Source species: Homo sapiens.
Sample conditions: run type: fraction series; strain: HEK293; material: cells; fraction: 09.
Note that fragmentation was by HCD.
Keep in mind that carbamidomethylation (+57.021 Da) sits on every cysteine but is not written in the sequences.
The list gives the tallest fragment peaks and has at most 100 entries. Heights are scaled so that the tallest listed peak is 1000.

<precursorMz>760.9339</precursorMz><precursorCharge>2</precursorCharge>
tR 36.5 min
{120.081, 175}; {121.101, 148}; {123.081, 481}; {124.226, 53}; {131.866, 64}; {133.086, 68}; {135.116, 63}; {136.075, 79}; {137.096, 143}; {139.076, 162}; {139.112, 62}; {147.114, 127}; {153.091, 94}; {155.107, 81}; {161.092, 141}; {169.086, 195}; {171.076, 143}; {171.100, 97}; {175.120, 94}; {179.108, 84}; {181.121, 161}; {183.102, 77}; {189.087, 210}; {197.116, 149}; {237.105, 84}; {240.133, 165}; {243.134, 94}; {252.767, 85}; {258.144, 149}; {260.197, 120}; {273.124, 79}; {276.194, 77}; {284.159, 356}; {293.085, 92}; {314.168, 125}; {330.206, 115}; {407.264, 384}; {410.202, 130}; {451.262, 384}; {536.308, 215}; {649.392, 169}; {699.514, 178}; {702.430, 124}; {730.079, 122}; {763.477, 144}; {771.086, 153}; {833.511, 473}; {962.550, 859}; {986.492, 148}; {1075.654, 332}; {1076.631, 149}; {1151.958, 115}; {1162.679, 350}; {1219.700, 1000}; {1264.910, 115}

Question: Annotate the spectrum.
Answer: [(147.11, "y1 +K"), (260.20, "y2 +L"), (407.26, "y3 +F"), (536.31, "y4 +E"), (649.39, "y5 +L"), (833.51, "y7 +AL"), (962.55, "y8 +E"), (1075.65, "y9 +L"), (1162.68, "y10 +S"), (1219.70, "y11 +G"), (189.09, "b2 +ST"), (171.08, "b2-H2O"), (284.16, "b3-H2O"), (161.09, "a2"), (240.13, "int(LGS-H2O)"), (243.13, "int(LE)"), (258.14, "int(LGS)"), (314.17, "int(LEA)"), (120.08, "immonium F")]

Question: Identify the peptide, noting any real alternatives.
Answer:
#1 STLGSLEALLEFLK [99%]

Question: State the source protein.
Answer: Eukaryotic translation initiation factor 5B (EIF5B, O60841), residues 986 to 999.